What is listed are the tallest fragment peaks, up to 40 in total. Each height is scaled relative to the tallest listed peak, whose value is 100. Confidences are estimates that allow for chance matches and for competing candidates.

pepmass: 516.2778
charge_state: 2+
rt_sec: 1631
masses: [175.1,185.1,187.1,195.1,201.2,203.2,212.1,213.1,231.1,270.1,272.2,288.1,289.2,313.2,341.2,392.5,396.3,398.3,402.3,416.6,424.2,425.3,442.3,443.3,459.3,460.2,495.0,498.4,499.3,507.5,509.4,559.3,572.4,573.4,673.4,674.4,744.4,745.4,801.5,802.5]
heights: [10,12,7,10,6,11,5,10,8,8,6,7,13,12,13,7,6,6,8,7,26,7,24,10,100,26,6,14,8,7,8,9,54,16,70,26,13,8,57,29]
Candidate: ETGATLGINR
Confidence: secure
Mods: none; Chemical formula: C42H74N14O16; Mass error: +0.3 ppm; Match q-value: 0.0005
Matched peaks: 175.1 = y1; 289.2 = y2; 402.3 = y3; 459.3 = y4; 572.4 = y5; 673.4 = y6; 744.4 = y7; 801.5 = y8; 231.1 = b2; 288.1 = b3; 460.2 = b5; 272.2 = y2-NH3; 213.1 = b2-H2O; 270.1 = b3-H2O; 341.2 = b4-H2O; 203.2 = a2; 442.3 = b5-H2O or y4-NH3; 507.5 = precursor-H2O²⁺; 674.4 = y6 13C; 745.4 = y7 13C; 802.5 = y8 13C

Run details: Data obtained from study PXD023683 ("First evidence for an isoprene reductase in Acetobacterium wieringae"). Conditions of this sample: organism: enrichment culture (Acetobacterium wieringae and Comamonas sp.); material: cells; medium: H2/bicarbonate minimal medium; treatment: isoprene; time: 10 days. Protease: trypsin. Data were collected with HCD fragmentation on Orbitrap Fusion Lumos. The fragment scans are low resolution (about ±0.5 m/z).